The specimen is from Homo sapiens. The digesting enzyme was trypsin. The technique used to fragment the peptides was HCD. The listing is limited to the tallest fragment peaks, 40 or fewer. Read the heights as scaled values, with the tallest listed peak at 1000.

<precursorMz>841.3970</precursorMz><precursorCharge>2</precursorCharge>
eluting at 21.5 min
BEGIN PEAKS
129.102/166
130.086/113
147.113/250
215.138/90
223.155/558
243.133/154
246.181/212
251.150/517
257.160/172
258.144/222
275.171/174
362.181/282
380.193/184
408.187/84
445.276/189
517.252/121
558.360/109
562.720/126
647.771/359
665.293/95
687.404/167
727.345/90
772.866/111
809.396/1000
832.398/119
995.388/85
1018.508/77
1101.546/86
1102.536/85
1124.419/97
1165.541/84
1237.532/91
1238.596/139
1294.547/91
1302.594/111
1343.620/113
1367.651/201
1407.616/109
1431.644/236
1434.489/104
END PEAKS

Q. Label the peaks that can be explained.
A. 809.396 [prec-CH4SO^2+], 223.155 [a2], 251.150 [b2], 647.771 [b11^2+], 362.181 [b3-H2O], 147.113 [y1], 1431.644 [y12], 258.144 [y2-NH3], 1367.651 [y12-CH4SO], 445.276 [y4], 380.193 [b3], 275.171 [y2], 257.160 [y2-H2O], 687.404 [y6], 129.102 [y1-H2O], 243.133 [internal IE], 1238.596 [y11-CH4SO], 562.720 [b9^2+], 517.252 [b4], 832.398 [prec-H2O^2+], 1343.620 [b12-CH4SO], 130.086 [y1-NH3], 1302.594 [y11], 772.866 [y13^2+], 558.360 [y5], 1407.616 [b12], 1294.547 [b11], 215.138 [internal IE-CO], 1101.546 [y10-CH4SO], 995.388 [b8], 1165.541 [y10], 1018.508 [y9]

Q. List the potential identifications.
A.
* HIEHM[Oxidation]ESDELGLQK, 0.99

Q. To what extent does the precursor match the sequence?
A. The error is +1.0 ppm, given a calculated m/z of 841.3961.

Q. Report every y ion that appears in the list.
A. y1, y2, y4, y5, y6, y9, y10, y11, y12 and y13.

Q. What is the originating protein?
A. E3 ubiquitin-protein ligase BRE1B (RNF40, O75150), residues 426 to 439.